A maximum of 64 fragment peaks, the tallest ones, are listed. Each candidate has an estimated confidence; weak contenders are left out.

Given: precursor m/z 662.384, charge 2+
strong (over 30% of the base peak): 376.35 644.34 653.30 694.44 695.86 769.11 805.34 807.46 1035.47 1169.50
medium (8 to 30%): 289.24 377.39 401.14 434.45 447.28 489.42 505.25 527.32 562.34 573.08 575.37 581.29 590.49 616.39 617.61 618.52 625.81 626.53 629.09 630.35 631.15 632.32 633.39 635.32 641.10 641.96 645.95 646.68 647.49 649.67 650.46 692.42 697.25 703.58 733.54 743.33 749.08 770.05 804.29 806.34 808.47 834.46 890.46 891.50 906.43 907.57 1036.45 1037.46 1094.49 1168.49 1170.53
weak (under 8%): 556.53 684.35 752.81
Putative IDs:
- [+229.1629]-GFFLLVEGGR (0.99)
PTMs: a TMT 6/10/11-plex tag on the N-terminus | Calculated mass: 1322.7550 Da | Cleavages seen: 6 of 9 | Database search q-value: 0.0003 | Source protein: Alkaline phosphatase, tissue-nonspecific isozyme (ALPL, P05186) | Location: 326-335 | Taxon: Homo sapiens | Neutral mass: 1322.753 Da
Interpreted peaks: 653.30 parent-H2O^2; 807.46 b5; 1035.47 b7; 694.44 b4; 289.24 y3; 906.43 b6; 581.29 b3; 1036.45 b7+i; 808.47 b5+i; 890.46 y8; 907.57 b6+i; 743.33 y7; 630.35 y6; 401.14 y4-NH3

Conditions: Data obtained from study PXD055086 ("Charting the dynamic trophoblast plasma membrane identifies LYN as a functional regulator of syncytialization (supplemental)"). Species: Homo sapiens. Conditions of this sample: extract: streptavidin enrichment of proximity-biotinylated plasma membrane proteins. Digestion was done with trypsin. Fragment spectra were generated by CID and measured on Orbitrap Fusion Lumos. Fragments were measured at unit resolution, so match them within 0.5 m/z.